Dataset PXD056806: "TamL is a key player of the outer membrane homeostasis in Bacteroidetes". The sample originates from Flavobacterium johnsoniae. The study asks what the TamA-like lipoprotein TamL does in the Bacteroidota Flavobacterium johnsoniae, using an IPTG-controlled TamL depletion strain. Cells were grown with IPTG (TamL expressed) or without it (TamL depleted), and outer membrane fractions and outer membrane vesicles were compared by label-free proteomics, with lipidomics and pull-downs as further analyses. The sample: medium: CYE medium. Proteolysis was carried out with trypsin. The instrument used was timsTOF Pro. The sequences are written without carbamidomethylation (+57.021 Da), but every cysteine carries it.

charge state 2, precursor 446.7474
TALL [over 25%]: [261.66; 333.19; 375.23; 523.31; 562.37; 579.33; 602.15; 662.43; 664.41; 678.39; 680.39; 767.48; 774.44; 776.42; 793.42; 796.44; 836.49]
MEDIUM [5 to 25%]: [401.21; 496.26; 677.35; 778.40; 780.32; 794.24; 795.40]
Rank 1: VDVGFTVR (99%)
Modifications: none
Formula: C40H65N11O12
Calculated monoisotopic mass: 891.4814 Da
Error: -1.3 ppm
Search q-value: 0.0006
Organism: Flavobacterium johnsoniae
Ions assigned: 261.66 y_4(2+), 375.23 y_3, 579.33 y_5, 678.39 y_6, 793.42 y_7